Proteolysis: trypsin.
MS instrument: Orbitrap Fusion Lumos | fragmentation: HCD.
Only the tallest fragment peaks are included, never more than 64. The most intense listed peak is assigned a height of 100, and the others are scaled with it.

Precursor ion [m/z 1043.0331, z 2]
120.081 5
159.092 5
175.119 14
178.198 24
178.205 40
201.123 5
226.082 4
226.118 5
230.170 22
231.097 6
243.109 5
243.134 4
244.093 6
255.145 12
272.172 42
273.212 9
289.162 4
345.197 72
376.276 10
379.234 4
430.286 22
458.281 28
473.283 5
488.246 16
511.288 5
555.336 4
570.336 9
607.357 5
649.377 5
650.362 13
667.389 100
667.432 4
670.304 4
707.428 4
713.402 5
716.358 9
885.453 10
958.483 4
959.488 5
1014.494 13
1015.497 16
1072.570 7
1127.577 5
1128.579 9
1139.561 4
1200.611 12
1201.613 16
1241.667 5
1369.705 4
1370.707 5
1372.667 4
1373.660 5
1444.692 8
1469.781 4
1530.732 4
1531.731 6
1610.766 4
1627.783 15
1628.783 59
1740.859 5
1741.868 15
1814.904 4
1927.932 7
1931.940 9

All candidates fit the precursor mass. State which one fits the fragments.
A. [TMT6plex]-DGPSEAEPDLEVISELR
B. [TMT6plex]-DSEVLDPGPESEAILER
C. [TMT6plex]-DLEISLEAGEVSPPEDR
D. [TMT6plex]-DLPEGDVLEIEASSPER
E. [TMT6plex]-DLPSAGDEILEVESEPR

Candidate E. How many b and y ions match? 4 for A, 4 for B, 5 for C, 8 for D and 18 for E.

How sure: 99%
Ion assignments: y(1) 175.119; tag ion 230.170; int(AGD) 244.093; y(2)-NH3 255.145; y(2) 272.172; b(1) 345.197; a(2) 430.286; b(2) 458.281; y(4) 488.246; b(3) 555.336; b(5) 713.402; y(6) 716.358; b(7) 885.453; y(8) 958.483; b(8) 1014.494; b(8)+i 1015.497; b(9) 1127.577; y(10) 1200.611; y(10)+i 1201.613; b(11) 1369.705; b(11)+i 1370.707; y(12) 1372.667; y(12)+i 1373.660; y(14) 1530.732; y(14)+i 1531.731; y(15)-NH3 1610.766; y(15) 1627.783; y(16) 1740.859